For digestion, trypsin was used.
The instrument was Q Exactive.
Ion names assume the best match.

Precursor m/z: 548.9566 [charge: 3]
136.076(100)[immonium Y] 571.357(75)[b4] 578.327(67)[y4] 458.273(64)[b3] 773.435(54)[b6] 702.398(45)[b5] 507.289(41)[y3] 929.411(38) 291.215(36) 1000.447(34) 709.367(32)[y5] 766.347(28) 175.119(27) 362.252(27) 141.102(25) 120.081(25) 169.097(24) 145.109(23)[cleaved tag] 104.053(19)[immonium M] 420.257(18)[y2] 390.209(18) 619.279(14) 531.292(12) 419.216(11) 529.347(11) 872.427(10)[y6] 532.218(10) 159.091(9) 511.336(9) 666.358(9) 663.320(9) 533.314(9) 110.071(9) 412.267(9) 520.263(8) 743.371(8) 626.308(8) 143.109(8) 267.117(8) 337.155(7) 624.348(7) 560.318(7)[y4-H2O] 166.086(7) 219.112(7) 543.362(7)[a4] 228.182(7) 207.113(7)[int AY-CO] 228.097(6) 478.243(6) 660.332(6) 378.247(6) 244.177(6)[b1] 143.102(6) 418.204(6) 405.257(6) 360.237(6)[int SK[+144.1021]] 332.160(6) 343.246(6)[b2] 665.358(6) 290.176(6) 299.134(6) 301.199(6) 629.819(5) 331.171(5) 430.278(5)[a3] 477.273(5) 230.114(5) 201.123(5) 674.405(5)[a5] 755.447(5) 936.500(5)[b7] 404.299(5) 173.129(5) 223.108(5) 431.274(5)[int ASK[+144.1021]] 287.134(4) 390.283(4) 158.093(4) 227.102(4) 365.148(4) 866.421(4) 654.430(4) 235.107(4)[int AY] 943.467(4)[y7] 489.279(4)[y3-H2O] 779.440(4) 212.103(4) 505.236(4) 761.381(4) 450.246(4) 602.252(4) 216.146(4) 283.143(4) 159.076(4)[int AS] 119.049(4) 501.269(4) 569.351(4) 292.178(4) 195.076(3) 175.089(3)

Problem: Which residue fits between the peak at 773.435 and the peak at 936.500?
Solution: It works out to 163.065, which fits tyrosine (Y) (residue mass 163.063).

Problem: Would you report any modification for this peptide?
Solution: Yes, record an iTRAQ 4-plex tag on the N-terminus and an iTRAQ 4-plex tag on K11.

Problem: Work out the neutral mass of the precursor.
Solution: Neutral mass = 3 × (m/z − 1.00728) = 1643.848 Da.

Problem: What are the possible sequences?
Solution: [+144.1021]-VVDLMAYMASK[+144.1021]E 0.99

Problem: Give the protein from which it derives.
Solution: Glyceraldehyde-3-phosphate dehydrogenase (Gapdh, P16858), residues 322 to 333; the same sequence is also encoded elsewhere (other genes: 3).

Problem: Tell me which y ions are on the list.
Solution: y2, y3, y4, y5, y6 and y7.